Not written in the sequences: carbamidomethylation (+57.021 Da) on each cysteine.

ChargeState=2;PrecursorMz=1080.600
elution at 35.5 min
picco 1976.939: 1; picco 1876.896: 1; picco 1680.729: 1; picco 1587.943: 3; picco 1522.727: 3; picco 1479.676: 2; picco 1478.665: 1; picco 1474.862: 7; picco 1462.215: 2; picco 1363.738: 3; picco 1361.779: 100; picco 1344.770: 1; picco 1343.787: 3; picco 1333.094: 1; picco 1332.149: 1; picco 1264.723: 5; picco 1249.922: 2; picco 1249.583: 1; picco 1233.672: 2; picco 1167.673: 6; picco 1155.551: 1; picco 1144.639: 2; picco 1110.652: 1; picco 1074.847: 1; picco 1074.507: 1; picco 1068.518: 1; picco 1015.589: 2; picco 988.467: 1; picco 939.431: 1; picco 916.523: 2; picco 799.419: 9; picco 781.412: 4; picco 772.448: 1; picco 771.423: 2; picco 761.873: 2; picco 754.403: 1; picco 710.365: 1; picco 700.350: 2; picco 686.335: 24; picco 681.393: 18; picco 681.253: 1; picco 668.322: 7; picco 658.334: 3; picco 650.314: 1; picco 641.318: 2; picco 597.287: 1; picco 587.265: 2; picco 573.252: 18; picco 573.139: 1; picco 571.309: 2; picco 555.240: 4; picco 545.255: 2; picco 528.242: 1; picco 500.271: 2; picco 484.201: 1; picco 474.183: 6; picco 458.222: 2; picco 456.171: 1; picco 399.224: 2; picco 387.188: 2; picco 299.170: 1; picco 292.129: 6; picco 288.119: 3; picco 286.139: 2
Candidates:
1) DATGEVIIPPGPQLGGLVVEAK, probable, 90%
Formula: C97H162N24O31; Calculated mass: 2159.1838 Da; Bond coverage: 8 of 21; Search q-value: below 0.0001; Protein match: Energy-dependent translational throttle protein EttA (mac1, Q1DEU5); Protein positions: 308-329; Residues the ladder does not order: D1-T3, G4-E5, P12-K22
Annotated peaks: internal GEV 286.139 | b3 288.119 | internal QLG 299.170 | internal TGEV 387.188 | internal GEVI 399.224 | b5-H2O 456.171 | b5 474.183 | a6 545.255 | b6-H2O 555.240 | b6 573.252 | b7-H2O 668.322 | y14²⁺ 681.393 | b7 686.335 | a8 771.423 | b8-H2O 781.412 | b8 799.419 | y11 1110.652 | y12 1167.673 | y13 1264.723 | y14 1361.779 | y15 1474.862 | y16 1587.943

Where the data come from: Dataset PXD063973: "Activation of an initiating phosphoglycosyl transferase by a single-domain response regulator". The sample analysed here came from Myxococcus xanthus DK 1622. Conditions of this sample: strain: DK1622 background; material: cells. The peptides result from digestion with trypsin. Tandem mass spectra were obtained on Orbitrap Exploris 480 by means of HCD fragmentation.